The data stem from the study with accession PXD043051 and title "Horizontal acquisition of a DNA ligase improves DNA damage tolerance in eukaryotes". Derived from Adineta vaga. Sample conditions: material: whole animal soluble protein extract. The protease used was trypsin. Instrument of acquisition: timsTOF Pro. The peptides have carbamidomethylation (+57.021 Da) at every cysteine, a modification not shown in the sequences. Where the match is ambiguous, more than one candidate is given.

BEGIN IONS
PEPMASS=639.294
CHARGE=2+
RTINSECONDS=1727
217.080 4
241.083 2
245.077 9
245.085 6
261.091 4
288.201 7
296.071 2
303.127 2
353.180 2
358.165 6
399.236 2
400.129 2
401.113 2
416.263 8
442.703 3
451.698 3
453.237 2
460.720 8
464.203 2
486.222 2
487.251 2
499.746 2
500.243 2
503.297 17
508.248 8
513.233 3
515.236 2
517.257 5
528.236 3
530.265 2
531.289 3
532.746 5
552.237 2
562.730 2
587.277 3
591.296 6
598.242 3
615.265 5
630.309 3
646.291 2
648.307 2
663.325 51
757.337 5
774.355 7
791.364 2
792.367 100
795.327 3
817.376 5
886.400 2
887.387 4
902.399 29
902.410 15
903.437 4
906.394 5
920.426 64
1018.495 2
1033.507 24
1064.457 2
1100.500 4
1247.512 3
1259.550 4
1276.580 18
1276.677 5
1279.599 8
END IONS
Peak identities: a(2) 217.080 | b(2) 245.077 | y(2) 288.201 | b(3) 358.165 | y(3)-NH3 399.236 | y(3) 416.263 | y(7)++ 460.720 | b(4) 486.222 | y(4) 503.297 | y(8)-H2O++ 508.248 | y(8)++ 517.257 | b(5)-NH3 598.242 | b(5) 615.265 | y(5)-NH3 646.291 | y(5) 663.325 | y(6)-H2O 774.355 | y(6) 792.367 | y(7)-H2O 902.410 | y(7) 920.426 | y(8) 1033.507
Match: DELQECSQLR - 0.99
Mods: only the fixed ones
Chemical formula: C50H84N16O21S
Monoisotopic mass: 1276.5718 Da
Intensity explained: 66%
Cleavages seen: 7 of 9
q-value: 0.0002
Precursor neutral mass: 1276.573 Da